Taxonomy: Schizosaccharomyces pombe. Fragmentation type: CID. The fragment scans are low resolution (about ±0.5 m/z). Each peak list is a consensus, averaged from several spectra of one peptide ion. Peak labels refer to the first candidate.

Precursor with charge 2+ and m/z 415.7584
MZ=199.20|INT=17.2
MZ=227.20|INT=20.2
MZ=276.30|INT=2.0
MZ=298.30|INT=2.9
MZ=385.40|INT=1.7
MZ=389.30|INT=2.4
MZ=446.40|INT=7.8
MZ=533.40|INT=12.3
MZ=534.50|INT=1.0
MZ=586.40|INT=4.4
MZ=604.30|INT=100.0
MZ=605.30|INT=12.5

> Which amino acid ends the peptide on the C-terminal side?
R (arginine).

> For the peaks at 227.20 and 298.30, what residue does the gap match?
That is a gap of 71.10, so it matches alanine (A) (residue mass 71.04).

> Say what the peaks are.
604.30 = y6, 227.20 = b2, 199.20 = a2, 605.30 = y6 13C, 533.40 = y5, 446.40 = y4, 586.40 = y6-H2O, 298.30 = b3, 389.30 = y3, 276.30 = y2, 385.40 = b4, 534.50 = y5 13C

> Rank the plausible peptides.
{"LIASGITR": "confident, 99%"}

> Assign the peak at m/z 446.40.
The ion y4 accounts for m/z 446.40: the last 4 residues (GITR), charge 1+.

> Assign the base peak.
m/z 604.30 represents y6, namely the last 6 residues (ASGITR), charge 1+.